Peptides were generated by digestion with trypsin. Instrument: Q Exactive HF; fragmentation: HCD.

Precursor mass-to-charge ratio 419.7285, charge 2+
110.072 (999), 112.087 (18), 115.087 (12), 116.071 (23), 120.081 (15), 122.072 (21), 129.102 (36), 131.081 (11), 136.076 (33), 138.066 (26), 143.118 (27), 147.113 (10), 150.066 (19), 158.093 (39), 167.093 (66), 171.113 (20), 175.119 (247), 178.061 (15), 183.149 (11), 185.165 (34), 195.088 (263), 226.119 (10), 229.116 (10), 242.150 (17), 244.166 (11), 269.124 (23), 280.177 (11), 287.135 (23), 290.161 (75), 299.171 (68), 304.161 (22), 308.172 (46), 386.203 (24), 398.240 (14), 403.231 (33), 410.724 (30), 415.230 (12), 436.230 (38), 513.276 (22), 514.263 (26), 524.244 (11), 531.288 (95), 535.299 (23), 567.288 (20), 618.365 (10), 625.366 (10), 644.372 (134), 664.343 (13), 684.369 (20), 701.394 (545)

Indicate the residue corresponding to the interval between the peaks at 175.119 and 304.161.
Delta = 129.042; match: glutamate (E) (residue mass 129.043).

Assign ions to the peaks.
175.119: y1 +R; 304.161: y2 +E; 403.231: y3 +V; 531.288: y4 +Q; 644.372: y5 +I; 701.394: y6 +G; 195.088: b2 +HG; 308.172: b3 +I; 436.230: b4 +Q; 535.299: b5 +V; 664.343: b6 +E; 158.093: y1-NH3; 287.135: y2-NH3; 386.203: y3-NH3; 513.276: y4-H2O; 514.263: y4-NH3; 684.369: y6-NH3; 290.161: b3-H2O; 167.093: a2; 280.177: a3; 410.724: precursor-H2O++; 143.118: internal-GI-CO; 171.113: internal-GI; 229.116: internal-VE; 242.150: internal-IQ; 299.171: internal-GIQ; 398.240: internal-GIQV; 110.072: immonium H; 112.087: immonium R-NH3

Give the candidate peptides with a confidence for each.
HGIQVER [99%]

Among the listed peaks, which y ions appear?
y1, y2, y3, y4, y5 and y6.

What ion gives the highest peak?
That's immonium H at m/z 110.072, in other words the immonium ion of histidine.

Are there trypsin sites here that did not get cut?
There are none.